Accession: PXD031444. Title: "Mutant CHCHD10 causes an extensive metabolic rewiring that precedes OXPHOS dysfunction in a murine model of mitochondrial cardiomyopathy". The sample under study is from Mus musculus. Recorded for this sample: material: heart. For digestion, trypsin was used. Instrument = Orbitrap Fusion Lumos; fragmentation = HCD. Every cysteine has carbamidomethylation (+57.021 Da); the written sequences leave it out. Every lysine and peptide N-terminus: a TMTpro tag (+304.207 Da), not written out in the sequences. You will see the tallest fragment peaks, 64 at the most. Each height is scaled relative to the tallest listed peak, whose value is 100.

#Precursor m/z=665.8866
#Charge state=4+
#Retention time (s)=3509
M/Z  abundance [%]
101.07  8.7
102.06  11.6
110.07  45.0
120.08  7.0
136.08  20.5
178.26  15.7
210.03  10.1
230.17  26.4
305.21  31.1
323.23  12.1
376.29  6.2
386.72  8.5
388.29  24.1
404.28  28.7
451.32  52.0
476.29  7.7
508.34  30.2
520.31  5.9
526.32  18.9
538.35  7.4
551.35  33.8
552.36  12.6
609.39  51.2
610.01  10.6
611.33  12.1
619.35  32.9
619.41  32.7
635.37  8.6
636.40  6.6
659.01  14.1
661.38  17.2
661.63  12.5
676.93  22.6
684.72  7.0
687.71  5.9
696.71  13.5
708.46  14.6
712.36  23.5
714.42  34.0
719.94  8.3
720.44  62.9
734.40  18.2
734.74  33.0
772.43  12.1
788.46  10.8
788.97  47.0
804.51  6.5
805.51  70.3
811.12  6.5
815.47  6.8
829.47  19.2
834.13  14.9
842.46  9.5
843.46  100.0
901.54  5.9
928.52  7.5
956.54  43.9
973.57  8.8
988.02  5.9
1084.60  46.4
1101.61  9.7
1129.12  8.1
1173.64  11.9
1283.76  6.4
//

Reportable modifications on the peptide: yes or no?
No modifications to list.

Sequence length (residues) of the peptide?
Residues: 15.

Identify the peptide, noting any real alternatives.
* VFYELQHSDKPVGTK, confident, 99%

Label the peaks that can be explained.
* 101.07 = immonium Q
* 102.06 = immonium E
* 110.07 = immonium H
* 120.08 = immonium F
* 136.08 = immonium Y
* 305.21 = whole tag
* 376.29 = a_1+
* 404.28 = b_1+
* 451.32 = y_1+
* 526.32 = y_9+++
* 551.35 = b_2+
* 552.36 = y_2+
* 609.39 = y_3+
* 611.33 = b_7++
* 619.35 = b_10+++
* 619.41 = y_6++
* 635.37 = internal SDK
* 661.38 = precursor-H2O++++
* 661.63 = precursor-NH3++++
* 676.93 = y_7++
* 684.72 = b_12+++
* 708.46 = y_4+
* 712.36 = b_9++
* 714.42 = b_3+
* 720.44 = y_8++
* 772.43 = internal HSDK
* 788.97 = y_9++
* 805.51 = y_5+
* 815.47 = a_4+
* 843.46 = b_4+
* 928.52 = b_10++
* 956.54 = b_5+
* 1084.60 = b_6+
* 1129.12 = y_14++

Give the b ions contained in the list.
b1, b2, b3, b4, b5, b6, b7, b9, b10 and b12.

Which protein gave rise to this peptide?
Ubiquitin carboxyl-terminal hydrolase 7 (Usp7, Q6A4J8), residues 264 to 278.

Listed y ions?
y1, y2, y3, y4, y5, y6, y7, y8, y9 and y14.

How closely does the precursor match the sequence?
The m/z should be 665.8862 in theory, so the error is +0.7 ppm.